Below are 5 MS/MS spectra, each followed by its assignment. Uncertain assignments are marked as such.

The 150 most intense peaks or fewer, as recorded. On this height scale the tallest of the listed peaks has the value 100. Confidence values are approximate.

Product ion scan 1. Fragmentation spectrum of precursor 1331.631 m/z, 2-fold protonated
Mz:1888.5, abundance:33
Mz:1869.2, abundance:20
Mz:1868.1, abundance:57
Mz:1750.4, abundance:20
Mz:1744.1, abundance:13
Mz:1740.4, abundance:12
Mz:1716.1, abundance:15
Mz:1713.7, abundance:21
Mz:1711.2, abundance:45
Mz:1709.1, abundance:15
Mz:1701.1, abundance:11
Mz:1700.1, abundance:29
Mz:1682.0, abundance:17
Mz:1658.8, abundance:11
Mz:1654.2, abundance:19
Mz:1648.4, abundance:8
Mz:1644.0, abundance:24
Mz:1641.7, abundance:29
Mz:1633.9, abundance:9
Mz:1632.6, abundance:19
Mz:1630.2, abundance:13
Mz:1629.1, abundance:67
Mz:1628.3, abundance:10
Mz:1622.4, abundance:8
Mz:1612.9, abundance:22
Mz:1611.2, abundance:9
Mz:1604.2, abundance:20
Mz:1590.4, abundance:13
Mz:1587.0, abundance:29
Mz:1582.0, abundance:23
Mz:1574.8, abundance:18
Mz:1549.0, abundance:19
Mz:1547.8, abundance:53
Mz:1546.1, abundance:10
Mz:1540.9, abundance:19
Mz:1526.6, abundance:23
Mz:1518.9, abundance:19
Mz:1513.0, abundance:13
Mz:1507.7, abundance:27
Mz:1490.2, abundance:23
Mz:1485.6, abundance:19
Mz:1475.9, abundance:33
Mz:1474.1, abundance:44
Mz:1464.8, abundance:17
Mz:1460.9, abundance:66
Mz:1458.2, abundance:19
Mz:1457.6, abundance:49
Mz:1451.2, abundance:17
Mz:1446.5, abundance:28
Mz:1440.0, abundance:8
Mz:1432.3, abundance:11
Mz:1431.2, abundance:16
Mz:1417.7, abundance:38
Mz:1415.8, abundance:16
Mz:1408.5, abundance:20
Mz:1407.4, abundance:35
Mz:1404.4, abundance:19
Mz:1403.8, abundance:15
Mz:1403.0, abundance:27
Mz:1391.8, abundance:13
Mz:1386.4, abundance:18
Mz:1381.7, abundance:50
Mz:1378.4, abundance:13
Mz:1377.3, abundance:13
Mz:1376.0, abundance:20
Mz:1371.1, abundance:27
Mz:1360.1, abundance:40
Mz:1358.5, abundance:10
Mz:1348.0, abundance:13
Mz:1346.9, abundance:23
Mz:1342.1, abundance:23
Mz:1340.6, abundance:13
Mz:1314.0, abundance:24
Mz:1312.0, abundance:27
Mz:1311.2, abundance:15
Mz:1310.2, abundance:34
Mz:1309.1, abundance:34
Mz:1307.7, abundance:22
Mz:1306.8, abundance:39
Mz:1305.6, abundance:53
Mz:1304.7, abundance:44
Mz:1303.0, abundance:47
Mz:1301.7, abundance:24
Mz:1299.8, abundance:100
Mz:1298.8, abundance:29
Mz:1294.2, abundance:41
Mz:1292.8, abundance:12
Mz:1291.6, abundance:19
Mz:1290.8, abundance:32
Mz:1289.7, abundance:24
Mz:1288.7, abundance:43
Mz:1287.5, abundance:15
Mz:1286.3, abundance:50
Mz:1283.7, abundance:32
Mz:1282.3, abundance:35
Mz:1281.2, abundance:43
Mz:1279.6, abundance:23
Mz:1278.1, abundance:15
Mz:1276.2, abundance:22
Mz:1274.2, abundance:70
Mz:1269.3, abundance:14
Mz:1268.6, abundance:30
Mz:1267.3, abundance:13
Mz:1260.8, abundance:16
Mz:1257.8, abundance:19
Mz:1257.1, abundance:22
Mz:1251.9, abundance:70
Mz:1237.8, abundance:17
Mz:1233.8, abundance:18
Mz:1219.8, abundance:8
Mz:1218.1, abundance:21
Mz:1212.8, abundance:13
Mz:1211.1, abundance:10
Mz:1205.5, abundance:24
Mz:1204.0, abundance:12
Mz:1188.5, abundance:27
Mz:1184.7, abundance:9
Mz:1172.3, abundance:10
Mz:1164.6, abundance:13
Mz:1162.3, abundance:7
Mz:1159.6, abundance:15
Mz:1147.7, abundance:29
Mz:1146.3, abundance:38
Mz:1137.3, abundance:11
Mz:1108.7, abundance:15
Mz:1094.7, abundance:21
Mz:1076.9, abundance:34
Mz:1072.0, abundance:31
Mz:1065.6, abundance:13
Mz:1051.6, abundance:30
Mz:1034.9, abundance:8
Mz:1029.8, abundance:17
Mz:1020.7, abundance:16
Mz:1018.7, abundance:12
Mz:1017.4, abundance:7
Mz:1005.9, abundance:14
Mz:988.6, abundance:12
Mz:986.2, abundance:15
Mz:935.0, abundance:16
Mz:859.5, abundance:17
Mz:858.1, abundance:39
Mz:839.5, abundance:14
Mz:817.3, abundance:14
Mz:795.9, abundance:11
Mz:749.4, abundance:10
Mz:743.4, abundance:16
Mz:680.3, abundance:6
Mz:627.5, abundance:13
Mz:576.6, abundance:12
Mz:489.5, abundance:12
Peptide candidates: unidentified

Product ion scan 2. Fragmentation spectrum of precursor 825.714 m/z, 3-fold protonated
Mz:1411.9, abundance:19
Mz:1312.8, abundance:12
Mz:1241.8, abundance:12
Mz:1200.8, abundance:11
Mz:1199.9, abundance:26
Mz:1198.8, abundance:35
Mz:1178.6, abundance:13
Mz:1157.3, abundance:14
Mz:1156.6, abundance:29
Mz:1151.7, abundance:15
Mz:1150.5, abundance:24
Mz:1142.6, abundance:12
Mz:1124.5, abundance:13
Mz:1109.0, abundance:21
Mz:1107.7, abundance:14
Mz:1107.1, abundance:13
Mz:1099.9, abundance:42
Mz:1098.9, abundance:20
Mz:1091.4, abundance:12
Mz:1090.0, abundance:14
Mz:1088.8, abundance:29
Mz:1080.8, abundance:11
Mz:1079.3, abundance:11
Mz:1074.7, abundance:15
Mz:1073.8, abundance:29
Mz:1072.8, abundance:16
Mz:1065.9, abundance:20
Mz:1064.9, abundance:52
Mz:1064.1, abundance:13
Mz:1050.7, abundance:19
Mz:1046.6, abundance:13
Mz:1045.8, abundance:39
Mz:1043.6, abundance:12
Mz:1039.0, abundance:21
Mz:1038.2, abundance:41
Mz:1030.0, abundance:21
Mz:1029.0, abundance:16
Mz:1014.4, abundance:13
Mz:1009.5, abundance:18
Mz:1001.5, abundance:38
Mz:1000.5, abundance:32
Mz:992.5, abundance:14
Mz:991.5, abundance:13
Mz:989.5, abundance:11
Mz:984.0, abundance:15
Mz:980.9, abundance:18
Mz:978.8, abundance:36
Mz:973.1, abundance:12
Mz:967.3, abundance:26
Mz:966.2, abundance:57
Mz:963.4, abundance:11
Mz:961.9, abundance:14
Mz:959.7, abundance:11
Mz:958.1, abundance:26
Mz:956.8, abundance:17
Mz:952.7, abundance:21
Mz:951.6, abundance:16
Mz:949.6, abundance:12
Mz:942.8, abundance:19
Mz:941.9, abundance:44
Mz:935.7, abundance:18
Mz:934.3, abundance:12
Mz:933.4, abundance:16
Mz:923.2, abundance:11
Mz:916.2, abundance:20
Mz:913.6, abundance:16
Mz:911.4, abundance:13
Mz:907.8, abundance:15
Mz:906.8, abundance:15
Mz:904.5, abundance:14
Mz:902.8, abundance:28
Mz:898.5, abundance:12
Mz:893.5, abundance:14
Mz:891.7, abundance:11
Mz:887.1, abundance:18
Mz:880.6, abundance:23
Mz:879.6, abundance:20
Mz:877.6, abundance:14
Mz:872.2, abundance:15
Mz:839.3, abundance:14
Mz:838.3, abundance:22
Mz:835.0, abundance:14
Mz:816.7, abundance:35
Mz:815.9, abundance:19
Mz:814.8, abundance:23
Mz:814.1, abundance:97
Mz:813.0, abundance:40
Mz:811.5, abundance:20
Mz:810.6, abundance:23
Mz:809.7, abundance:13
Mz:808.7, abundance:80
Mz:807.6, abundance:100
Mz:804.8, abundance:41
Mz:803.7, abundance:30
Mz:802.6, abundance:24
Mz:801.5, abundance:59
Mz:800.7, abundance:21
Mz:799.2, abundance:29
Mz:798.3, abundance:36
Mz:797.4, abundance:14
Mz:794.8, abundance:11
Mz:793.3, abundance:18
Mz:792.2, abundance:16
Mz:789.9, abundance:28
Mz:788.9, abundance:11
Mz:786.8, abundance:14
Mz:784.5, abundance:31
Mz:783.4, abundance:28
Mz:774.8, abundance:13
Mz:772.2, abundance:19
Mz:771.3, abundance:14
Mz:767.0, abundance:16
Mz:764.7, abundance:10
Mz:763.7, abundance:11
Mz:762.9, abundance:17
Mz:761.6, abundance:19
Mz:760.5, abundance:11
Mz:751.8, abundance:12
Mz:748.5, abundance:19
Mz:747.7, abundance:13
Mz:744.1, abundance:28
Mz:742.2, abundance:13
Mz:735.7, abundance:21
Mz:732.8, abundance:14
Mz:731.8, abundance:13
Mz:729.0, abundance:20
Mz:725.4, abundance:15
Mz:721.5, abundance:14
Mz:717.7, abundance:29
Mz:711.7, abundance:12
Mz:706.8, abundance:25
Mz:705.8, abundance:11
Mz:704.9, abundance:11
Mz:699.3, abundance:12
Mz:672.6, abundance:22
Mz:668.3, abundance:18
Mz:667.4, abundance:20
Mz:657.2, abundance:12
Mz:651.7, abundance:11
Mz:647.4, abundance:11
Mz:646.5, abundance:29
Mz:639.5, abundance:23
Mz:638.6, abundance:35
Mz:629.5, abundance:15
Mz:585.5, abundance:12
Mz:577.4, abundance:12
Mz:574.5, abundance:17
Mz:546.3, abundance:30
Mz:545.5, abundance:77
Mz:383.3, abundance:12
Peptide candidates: {"YVDFFEPNTQAVEW[Dioxidation]ATPWSR": "possible, 40%", "anything else": "possible, 60%"}
Fragment matches: 545.5 y_4, 801.5 b_6, 966.2 b_16(2+), 1064.9 y_8, 646.5 y_5, 717.7 y_6, 902.8 y_15(2+), 706.8 b_12(2+), 802.6 b_6+i, 672.6 b_5, 838.3 y_14(2+), 1065.9 y_8+i, 1411.9 b_12, 935.7 y_7, 732.8 y_12(2+), 1107.1 y_18(2+), 1312.8 b_11, 1241.8 b_10, 898.5 b_7, 657.2 b_11(2+), 647.4 y_5+i

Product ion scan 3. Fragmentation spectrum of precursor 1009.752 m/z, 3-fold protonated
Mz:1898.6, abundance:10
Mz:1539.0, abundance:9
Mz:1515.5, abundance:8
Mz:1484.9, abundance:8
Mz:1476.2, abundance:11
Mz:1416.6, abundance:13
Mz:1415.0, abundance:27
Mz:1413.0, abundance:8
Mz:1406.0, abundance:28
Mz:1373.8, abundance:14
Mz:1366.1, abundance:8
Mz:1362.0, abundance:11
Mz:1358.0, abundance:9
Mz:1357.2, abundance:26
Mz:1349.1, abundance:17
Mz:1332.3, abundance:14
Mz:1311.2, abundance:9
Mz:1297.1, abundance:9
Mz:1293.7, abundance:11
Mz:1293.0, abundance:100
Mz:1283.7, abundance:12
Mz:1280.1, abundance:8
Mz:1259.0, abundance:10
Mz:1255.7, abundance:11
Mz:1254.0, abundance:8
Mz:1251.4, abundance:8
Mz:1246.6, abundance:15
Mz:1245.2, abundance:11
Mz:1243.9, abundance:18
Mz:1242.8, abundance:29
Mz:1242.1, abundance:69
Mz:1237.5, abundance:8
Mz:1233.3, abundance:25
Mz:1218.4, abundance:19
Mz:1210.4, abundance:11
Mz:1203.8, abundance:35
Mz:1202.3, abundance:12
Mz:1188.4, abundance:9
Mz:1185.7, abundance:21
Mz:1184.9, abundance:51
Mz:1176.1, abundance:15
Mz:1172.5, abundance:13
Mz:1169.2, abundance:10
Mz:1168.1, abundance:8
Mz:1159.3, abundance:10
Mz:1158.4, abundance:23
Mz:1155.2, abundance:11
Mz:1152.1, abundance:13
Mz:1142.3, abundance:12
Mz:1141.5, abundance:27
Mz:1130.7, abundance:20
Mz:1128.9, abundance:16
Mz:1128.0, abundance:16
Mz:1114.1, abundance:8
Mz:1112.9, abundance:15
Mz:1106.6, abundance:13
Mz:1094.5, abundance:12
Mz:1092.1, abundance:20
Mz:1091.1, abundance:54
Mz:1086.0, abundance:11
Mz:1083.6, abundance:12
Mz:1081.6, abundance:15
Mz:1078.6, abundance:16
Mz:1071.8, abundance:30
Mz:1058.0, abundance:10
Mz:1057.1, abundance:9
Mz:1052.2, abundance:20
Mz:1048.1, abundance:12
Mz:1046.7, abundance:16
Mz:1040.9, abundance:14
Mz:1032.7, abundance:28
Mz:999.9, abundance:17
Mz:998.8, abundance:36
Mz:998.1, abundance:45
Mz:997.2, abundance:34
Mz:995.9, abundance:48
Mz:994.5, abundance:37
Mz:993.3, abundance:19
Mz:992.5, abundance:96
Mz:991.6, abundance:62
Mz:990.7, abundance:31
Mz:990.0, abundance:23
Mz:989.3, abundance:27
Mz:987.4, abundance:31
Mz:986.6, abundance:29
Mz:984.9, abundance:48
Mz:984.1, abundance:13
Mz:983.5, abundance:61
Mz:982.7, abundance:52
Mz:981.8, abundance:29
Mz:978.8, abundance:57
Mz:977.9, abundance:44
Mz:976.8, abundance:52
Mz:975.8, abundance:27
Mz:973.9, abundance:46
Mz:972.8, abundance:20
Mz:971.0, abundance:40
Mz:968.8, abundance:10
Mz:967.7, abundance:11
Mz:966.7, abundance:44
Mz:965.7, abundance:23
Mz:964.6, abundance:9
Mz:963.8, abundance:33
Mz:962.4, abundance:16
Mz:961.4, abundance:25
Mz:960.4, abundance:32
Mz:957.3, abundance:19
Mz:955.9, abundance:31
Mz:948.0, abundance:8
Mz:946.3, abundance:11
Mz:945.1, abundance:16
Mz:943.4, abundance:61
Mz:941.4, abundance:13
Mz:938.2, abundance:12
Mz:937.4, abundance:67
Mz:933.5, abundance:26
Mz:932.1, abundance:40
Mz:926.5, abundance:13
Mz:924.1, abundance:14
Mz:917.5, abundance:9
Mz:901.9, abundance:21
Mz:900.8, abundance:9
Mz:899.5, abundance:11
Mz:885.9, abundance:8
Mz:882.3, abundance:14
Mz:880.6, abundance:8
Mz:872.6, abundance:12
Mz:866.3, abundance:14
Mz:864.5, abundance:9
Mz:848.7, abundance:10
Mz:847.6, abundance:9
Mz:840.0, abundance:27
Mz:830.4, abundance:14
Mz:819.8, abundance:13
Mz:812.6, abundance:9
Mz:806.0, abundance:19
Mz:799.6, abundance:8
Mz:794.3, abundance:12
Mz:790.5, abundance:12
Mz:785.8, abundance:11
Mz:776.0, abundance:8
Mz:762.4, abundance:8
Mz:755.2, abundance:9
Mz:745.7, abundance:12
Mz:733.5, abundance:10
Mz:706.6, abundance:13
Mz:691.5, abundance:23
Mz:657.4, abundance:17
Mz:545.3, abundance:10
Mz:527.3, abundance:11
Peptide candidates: {"SLDQTDSTSESNSVGHNGFEEN[Deamidated]GDGAESR": "unlikely, 30%", "SLDQTDSTSESNSVGHN[Deamidated]GFEENGDGAESR": "unlikely, 10%", "anything else": "possible, 60%"}
Too few site-determining ions to place the modification firmly.
Fragment matches, taking the likeliest candidate: 1293.0 y_25(2+), 1242.1 y_24(2+), 943.4 y_27(3+), 982.7 y_19(2+) or b_19(2+), 1184.9 y_23(2+), 691.5 y_7, 1283.7 b_25(2+) or y_25-H2O(2+), 1169.2 b_22(2+), 545.3 b_5, 880.6 b_17(2+), 1251.4 y_12-NH3

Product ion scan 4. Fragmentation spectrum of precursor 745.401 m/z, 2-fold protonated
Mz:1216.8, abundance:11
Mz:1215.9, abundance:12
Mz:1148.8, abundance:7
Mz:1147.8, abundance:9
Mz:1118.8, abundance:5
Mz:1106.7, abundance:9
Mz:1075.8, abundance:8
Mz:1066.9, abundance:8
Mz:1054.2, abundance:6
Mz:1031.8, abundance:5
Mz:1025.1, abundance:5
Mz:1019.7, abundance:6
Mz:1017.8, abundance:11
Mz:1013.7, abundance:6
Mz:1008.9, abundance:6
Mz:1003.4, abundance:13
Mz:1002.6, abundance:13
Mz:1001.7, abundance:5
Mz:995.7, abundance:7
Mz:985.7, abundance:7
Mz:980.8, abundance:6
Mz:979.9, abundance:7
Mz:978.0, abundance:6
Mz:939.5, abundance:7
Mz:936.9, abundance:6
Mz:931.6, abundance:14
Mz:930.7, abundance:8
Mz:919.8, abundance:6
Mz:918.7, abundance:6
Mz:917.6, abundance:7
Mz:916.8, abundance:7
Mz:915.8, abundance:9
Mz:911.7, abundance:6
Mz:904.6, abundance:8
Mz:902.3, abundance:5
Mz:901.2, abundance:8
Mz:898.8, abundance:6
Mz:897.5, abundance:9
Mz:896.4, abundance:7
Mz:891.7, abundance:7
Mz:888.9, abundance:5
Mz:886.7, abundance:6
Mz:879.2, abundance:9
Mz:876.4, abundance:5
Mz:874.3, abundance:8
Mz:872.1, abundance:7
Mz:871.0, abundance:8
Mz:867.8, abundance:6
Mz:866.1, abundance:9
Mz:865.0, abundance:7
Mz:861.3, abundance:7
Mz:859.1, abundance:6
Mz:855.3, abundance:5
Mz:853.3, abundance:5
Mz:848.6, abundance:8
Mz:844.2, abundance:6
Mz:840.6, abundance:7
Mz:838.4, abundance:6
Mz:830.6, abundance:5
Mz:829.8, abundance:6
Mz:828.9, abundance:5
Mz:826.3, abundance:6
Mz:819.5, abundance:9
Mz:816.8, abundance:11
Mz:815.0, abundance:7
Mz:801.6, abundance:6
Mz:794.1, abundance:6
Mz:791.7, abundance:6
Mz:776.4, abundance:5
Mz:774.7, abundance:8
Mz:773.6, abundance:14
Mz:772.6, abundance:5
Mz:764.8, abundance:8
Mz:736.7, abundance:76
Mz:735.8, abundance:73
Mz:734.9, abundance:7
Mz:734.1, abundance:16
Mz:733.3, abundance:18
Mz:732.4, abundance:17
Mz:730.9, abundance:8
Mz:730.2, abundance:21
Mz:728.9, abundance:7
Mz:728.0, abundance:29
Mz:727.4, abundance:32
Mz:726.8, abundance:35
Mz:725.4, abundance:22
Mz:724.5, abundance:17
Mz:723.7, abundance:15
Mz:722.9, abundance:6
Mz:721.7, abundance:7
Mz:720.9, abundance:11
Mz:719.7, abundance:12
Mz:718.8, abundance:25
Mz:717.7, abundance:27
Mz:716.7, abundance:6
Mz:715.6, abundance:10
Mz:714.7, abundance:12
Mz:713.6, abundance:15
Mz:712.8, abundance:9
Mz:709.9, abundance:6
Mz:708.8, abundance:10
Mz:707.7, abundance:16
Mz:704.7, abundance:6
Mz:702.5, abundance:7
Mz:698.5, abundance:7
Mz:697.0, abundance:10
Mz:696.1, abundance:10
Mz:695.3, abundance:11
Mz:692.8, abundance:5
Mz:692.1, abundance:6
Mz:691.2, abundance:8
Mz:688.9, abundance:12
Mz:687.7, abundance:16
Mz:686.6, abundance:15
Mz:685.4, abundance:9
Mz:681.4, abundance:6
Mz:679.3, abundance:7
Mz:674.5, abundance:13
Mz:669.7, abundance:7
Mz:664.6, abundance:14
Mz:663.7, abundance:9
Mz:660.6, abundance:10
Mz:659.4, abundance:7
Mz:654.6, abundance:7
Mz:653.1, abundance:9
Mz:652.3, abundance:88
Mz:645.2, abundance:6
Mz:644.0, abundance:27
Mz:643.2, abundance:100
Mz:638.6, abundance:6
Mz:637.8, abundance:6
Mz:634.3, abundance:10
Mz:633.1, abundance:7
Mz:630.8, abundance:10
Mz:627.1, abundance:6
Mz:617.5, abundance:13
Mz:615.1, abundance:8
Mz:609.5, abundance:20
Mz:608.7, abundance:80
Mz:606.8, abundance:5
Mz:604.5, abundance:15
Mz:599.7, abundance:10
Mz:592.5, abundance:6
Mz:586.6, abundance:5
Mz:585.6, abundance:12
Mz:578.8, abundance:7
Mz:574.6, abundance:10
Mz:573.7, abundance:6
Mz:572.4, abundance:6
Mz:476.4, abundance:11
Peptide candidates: {"VSSPTSNVLQSLEK picked at isotope +1": "probable, 95%"}
Fragment matches: 652.3 y_12(2+), 608.7 y_11(2+), 735.8 precursor-H2O(2+), 476.4 y_4

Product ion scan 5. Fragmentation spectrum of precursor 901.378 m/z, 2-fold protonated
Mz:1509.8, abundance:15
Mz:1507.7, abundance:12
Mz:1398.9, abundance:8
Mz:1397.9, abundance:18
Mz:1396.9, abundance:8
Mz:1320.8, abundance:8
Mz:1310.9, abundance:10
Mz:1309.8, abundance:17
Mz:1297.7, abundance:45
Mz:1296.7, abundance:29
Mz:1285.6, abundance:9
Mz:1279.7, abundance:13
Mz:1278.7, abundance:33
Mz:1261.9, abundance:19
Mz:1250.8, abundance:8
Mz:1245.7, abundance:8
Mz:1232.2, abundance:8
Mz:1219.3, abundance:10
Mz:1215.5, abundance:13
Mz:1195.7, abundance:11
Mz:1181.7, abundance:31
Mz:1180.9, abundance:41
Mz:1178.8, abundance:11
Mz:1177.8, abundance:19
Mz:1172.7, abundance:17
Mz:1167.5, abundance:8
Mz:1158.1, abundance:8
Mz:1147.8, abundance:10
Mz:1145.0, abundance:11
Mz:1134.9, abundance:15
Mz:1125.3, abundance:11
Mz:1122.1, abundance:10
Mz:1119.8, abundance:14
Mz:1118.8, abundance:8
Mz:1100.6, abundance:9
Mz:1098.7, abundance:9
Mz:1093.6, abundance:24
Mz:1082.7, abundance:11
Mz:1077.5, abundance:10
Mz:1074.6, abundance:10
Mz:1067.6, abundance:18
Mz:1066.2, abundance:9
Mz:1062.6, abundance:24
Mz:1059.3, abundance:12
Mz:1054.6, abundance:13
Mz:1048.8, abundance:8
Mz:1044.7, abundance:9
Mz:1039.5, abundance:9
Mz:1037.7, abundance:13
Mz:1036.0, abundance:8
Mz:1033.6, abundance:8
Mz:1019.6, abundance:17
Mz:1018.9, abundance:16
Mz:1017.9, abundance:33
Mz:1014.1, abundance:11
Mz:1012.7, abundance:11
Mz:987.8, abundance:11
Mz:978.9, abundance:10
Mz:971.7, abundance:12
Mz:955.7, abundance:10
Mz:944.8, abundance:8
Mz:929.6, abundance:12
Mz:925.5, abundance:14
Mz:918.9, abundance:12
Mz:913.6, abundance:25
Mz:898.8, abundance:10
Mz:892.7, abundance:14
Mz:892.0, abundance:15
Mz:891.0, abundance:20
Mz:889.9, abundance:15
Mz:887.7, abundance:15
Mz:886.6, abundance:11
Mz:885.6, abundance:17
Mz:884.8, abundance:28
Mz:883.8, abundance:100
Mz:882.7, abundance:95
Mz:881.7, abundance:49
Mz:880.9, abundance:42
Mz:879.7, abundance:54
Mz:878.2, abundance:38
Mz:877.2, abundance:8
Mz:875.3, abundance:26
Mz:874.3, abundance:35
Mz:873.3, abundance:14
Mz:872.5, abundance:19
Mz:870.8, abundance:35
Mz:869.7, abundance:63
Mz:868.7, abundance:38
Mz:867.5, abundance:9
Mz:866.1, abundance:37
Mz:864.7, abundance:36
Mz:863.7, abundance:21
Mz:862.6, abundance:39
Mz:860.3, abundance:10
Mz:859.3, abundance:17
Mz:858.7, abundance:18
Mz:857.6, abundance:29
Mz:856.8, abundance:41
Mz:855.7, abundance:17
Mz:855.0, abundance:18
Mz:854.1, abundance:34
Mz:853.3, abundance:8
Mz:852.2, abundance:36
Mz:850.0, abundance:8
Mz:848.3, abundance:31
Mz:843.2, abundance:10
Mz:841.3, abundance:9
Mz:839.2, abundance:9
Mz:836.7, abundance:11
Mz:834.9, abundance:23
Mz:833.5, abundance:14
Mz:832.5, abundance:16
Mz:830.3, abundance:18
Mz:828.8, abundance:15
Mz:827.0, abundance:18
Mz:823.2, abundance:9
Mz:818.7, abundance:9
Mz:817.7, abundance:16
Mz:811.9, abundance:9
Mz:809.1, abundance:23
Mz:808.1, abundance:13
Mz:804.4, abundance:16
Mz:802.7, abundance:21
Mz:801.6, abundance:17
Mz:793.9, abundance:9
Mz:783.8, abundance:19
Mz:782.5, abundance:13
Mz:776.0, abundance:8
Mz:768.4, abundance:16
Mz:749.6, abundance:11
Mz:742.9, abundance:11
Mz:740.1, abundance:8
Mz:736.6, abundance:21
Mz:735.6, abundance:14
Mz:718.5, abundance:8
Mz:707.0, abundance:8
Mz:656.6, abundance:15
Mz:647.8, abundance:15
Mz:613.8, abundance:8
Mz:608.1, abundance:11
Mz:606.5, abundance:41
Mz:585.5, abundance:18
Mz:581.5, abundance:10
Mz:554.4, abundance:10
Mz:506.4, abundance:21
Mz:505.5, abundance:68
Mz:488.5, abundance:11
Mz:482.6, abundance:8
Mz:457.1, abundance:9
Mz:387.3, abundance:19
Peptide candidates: {"ESTSSESDDQETPNFK picked at isotope +1": "probable, 85%", "anything else": "unlikely, 15%"}
Fragment matches: 505.5 y_4, 606.5 y_5, 1180.9 y_10, 1181.7 y_10+i, 1296.7 b_12, 1093.6 y_9, 506.4 y_4+i, 387.3 b_4-H2O, 1309.8 y_11, 735.6 y_6, 1507.7 b_14, 1195.7 b_11, 1310.9 y_11+i, 1167.5 a_11, 1396.9 y_12, 718.5 y_6-NH3

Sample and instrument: The biological source of the sample is Selaginella moellendorffii. Digest: trypsin. Instrument for these spectra: Orbitrap Fusion Lumos. The fragment scans are low resolution (about ±0.5 m/z).